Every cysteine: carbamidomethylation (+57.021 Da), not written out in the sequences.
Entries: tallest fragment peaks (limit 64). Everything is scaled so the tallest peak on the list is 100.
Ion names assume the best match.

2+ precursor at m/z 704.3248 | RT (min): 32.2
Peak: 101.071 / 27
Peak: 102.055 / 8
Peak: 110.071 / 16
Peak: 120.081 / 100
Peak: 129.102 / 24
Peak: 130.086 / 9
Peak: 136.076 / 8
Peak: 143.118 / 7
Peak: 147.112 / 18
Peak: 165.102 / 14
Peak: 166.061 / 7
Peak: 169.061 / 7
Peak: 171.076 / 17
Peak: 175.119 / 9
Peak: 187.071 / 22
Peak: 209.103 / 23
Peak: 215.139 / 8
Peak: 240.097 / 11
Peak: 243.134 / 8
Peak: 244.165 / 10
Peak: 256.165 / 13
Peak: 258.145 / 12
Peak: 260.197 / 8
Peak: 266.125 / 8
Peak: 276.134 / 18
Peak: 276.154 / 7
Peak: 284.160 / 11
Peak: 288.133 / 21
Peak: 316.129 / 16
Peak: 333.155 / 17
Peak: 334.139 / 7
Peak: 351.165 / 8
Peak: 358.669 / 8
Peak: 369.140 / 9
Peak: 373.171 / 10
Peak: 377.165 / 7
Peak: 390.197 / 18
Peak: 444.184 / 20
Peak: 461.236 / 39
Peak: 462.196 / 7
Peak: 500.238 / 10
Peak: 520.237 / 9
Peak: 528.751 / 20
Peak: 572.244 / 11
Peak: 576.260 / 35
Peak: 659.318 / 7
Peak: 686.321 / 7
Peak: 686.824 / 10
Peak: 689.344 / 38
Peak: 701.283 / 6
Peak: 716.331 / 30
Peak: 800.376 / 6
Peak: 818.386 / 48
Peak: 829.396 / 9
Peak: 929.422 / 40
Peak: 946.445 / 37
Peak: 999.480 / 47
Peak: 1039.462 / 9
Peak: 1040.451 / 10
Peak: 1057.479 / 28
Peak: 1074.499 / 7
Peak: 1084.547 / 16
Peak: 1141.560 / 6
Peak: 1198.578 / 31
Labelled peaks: 147.112 y1; 276.154 y2; 390.197 y3; 461.236 y4; 576.260 y5; 689.344 y6; 818.386 y7; 946.445 y8; 1074.499 y9; 187.071 b2; 334.139 b3; 462.196 b4; 129.102 y1-H2O; 130.086 y1-NH3; 258.145 y2-H2O; 373.171 y3-NH3; 800.376 y7-H2O; 929.422 y8-NH3; 1057.479 y9-NH3; 528.751 y9-H2O^2; 169.061 b2-H2O; 316.129 b3-H2O; 444.184 b4-H2O; 572.244 b5-H2O; 701.283 b6-H2O; 102.055 a1; 215.139 EL-CO internal; 243.134 EL internal; 276.134 FQ internal; 333.155 GFQ internal; 101.071 imm(Q); 120.081 imm(F)
Peptide candidates: {"EGFQQELDANEK": 0.99}
Explained intensity: 62% | Measured neutral mass: 1406.635 Da | Residues the ladder does not order: E1-G2

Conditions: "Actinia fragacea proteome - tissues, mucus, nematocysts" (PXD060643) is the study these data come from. Source species: Actinia fragacea. Protease used: trypsin. The instrument was Q Exactive HF.